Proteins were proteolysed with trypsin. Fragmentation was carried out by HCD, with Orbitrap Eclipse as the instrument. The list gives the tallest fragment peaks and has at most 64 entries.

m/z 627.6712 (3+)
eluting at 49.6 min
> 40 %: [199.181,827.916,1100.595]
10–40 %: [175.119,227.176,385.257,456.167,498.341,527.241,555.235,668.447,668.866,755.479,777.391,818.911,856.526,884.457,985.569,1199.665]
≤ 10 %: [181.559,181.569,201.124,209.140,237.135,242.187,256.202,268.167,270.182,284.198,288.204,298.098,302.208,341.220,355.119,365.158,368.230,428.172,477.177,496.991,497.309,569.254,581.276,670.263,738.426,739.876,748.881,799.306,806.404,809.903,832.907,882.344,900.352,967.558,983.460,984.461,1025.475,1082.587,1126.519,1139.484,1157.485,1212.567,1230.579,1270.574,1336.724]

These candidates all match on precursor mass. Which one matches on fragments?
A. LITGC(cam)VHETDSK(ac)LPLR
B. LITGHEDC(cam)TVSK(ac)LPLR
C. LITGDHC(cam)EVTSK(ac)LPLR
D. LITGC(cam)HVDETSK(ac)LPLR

Select D (LITGC(cam)HVDETSK(ac)LPLR).

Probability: 0.99
Fragment matches:
175.119 → y1
288.204 → y2
385.257 → y3
498.341 → y4
668.447 → y5
755.479 → y6
856.526 → y7
985.569 → y8
1100.595 → y9
1199.665 → y10
1336.724 → y11
668.866 → y11^2
777.391 → y13^2
827.916 → y14^2
884.457 → y15^2
227.176 → b2
1025.475 → b9
1126.519 → b10
748.881 → b13^2
368.230 → y3-NH3
967.558 → y8-H2O
1082.587 → y9-H2O
818.911 → y14-H2O^2
739.876 → b13-H2O^2
199.181 → a2
209.140 → HV-CO internal
237.135 → HV internal
256.202 → K(ac)L-CO internal
284.198 → K(ac)L internal
298.098 → C(cam)H internal
355.119 → GC(cam)H internal
456.167 → TGC(cam)H internal